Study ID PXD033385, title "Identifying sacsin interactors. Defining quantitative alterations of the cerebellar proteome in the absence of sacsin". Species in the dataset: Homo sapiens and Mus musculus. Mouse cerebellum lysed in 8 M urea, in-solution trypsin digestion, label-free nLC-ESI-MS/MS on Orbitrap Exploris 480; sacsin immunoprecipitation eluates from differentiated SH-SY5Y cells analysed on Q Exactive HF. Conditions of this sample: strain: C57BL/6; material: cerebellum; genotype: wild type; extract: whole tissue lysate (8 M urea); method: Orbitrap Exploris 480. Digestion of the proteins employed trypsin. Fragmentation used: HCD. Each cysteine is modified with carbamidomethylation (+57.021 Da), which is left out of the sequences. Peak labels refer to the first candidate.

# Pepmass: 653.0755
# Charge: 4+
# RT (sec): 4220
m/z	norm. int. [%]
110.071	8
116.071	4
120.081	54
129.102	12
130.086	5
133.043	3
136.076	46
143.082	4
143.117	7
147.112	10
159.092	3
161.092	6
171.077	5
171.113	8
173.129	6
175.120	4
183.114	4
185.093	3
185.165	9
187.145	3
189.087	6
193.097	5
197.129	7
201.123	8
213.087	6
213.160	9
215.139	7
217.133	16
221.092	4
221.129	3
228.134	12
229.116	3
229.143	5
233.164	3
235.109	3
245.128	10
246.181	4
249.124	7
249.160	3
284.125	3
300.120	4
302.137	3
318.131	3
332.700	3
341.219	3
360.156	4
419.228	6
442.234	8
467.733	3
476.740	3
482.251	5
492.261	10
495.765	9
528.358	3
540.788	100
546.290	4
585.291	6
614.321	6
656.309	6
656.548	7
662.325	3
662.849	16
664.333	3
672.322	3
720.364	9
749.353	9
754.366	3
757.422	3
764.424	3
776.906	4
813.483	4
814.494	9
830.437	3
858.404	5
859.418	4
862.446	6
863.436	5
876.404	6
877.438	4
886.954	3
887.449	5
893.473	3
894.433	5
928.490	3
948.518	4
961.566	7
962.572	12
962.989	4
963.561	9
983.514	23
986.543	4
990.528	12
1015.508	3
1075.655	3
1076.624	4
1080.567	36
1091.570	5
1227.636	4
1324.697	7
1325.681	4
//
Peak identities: 147.112 (y1 +K), 246.181 (y2 +V), 757.422 (y6), 983.514 (y8 +PE), 492.261 (y8 2+), 1080.567 (y9 +P), 540.788 (y9 2+), 1227.636 (y10 +F), 614.321 (y10 2+), 1324.697 (y11 +P), 662.849 (y11 2+), 442.234 (y11 3+), 720.364 (y12 2+ +D), 776.906 (y13 2+ +L), 886.954 (y15 2+ +GY), 189.087 (b2 +ST), 318.131 (b3 +E), 129.102 (y1-H2O), 130.086 (y1-NH3), 171.077 (b2-H2O), 300.120 (b3-H2O), 585.291 (b6-H2O), 672.322 (b7-H2O), 876.404 (b9-H2O), 161.092 (a2), 173.129 (LS-CO internal), 183.114 (LS-H2O internal), 185.093 (DP-CO internal), 187.145 (TL-CO internal), 193.097 (GY-CO internal), 197.129 (TL-H2O internal), 201.123 (LS internal), 213.087 (DP internal), 215.139 (TL internal), 217.133 (PF-CO internal), 221.092 (GY internal), 235.109 (SF internal), 245.128 (PF internal), 284.125 (TEA-H2O internal), 302.137 (TEA internal), 360.156 (DPF internal), 120.081 (immonium F), 136.076 (immonium Y), 887.449 (y15 2+ isotope)
First choice: STEATLSFGYLDPFPPEERPEVK (0.99)
Mods: none; Calculated monoisotopic mass: 2608.2697 Da; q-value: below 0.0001; Source protein: Contactin-1 (Cntn1, P12960); Species: Mus musculus; Precursor neutral mass: 2608.273 Da